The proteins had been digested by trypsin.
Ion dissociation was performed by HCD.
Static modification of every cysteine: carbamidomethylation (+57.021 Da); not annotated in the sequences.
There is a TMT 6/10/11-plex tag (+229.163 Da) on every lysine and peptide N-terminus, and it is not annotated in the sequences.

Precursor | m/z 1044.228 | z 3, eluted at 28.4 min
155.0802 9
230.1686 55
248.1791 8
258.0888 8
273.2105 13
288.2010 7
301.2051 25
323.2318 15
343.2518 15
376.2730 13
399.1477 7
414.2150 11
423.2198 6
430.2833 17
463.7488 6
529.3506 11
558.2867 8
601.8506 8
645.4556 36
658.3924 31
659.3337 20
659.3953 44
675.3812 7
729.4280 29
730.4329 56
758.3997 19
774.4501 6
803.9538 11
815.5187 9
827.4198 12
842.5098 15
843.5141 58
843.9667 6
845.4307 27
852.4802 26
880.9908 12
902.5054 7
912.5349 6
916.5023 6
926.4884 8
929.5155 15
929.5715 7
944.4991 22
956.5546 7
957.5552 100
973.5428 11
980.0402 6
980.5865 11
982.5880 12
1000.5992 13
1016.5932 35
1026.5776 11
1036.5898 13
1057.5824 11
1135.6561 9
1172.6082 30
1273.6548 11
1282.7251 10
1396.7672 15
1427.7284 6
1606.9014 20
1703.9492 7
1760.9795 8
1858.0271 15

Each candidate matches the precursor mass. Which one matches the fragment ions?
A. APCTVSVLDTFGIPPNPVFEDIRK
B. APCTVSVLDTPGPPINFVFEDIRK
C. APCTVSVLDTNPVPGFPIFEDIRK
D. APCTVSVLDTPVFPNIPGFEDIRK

Candidate B: APCTVSVLDTPGPPINFVFEDIRK.

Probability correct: 0.99
Peak identities: 376.2730 y1+, 645.4556 y3+, 323.2318 y3++, 1036.5898 y6+, 1135.6561 y7+, 1282.7251 y8+, 1396.7672 y9+, 1606.9014 y11+, 803.9538 y11++, 1703.9492 y12+, 852.4802 y12++, 1760.9795 y13+, 880.9908 y13++, 1858.0271 y14+, 929.5155 y14++, 980.0402 y15++, 301.2051 b1+, 558.2867 b3+, 659.3337 b4+, 758.3997 b5+, 845.4307 b6+, 944.4991 b7+, 1057.5824 b8+, 1172.6082 b9+, 1273.6548 b10+, 1427.7284 b12+, 843.9667 y12-NH3++, 827.4198 b6-H2O+, 926.4884 b7-H2O+, 273.2105 a1+, 916.5023 a7+, 155.0802 int PG, 258.0888 int PC, 230.1686 tag ion